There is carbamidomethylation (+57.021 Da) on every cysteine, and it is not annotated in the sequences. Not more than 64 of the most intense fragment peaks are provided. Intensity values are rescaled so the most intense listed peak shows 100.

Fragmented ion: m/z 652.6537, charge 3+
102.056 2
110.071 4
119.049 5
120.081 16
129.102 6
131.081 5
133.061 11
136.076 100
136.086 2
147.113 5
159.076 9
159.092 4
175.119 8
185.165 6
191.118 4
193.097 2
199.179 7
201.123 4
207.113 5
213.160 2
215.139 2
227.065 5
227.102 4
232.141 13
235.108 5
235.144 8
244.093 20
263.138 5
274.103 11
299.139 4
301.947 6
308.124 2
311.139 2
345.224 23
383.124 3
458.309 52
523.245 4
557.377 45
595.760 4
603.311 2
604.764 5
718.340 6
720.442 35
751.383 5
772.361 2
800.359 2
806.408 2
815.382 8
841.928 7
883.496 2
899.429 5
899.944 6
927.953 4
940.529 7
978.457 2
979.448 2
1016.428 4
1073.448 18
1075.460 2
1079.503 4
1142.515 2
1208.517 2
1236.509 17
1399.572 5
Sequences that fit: {"TGDAGRVDEDGYYVILGR": 0.99}
Mods: none; Chemical formula: C84H130N24O30; Calculated monoisotopic mass: 1954.9385 Da; Error: +0.4 ppm; Matched intensity: 71%; Bonds covered: 13 of 17; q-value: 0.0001; Neutral mass: 1954.939 Da
Fragment annotation:
102.056 2 imm(E)
110.071 4 none
119.049 5 none
120.081 16 none
129.102 6 none
131.081 5 a(2)
133.061 11 none
136.076 100 imm(Y)
136.086 2 none
147.113 5 none
159.076 9 b(2)
159.092 4 none
175.119 8 y(1)
185.165 6 int. VI-CO
191.118 4 none
193.097 2 none
199.179 7 none
201.123 4 none
207.113 5 none
213.160 2 int. VI
215.139 2 none
227.065 5 none
227.102 4 none
232.141 13 y(2)
235.108 5 none
235.144 8 int. YV-CO
244.093 20 int. GDA
263.138 5 int. YV
274.103 11 b(3)
299.139 4 none
301.947 6 none
308.124 2 none
311.139 2 none
345.224 23 y(3)
383.124 3 none
458.309 52 y(4)
523.245 4 none
557.377 45 y(5)
595.760 4 none
603.311 2 none
604.764 5 none
718.340 6 none
720.442 35 y(6)
751.383 5 none
772.361 2 b(8)
800.359 2 none
806.408 2 y(14) 2+
815.382 8 none
841.928 7 y(15) 2+
883.496 2 y(7)
899.429 5 none
899.944 6 none
927.953 4 y(17) 2+
940.529 7 y(8)
978.457 2 none
979.448 2 none
1016.428 4 b(10)
1073.448 18 b(11)
1075.460 2 none
1079.503 4 none
1142.515 2 none
1208.517 2 a(12)
1236.509 17 b(12)
1399.572 5 b(13)

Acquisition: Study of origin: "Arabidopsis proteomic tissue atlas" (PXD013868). The biological source of the sample is Arabidopsis thaliana. Peptides were produced with trypsin as the protease. Note that the data were acquired on Q Exactive HF with HCD fragmentation.